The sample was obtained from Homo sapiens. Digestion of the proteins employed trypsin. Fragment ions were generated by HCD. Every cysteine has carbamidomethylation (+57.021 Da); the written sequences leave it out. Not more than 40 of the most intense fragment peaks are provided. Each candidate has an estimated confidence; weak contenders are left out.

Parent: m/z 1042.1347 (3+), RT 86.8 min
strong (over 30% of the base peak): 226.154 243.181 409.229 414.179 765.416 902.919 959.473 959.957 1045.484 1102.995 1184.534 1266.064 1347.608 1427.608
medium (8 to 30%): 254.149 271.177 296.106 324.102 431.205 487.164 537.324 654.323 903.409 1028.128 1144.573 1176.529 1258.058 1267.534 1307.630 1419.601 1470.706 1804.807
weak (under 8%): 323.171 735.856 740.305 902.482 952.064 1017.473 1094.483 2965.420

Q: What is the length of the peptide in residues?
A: A total of 25 residues.

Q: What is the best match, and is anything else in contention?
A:
  (carb)-KVCYYYDGDIGNYYYGQGHPMKPHR [high, 99%]

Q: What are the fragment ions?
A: 409.23 y3 +PHR, 537.32 y4 +K, 765.42 y6 +PM, 902.48 y7 +H, 1144.57 y10 +GQG, 1307.63 y11 +Y, 654.32 y11^2+, 1470.71 y12 +Y, 735.86 y12^2+, 1804.81 y15 +GNY, 902.92 y15^2+, 959.47 y16^2+ +I, 1045.48 y18^2+ +GD, 1103.00 y19^2+ +D, 1184.53 y20^2+ +Y, 1266.06 y21^2+ +Y, 1347.61 y22^2+ +Y, 1427.61 y23^2+ +C, 271.18 b2 +(carb)-KV, 431.21 b3 +C, 1094.48 y19-NH3^2+, 254.15 b2-NH3, 414.18 b3-NH3, 740.31 b5-NH3, 243.18 a2, 226.15 int. KP, 296.11 int. CY-CO, 324.10 int. CY, 487.16 int. CYY

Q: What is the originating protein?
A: Histone deacetylase 2 (HDAC2, Q92769), residues 11 to 35.

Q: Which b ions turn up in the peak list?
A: b2 and b3.

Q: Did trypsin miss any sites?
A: The sequence shows 1: after K1.

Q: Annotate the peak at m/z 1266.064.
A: Identity of m/z 1266.064: y21^2+ - the last 21 residues (YYDGDIGNYYYGQGHPMKPHR), charge 2+.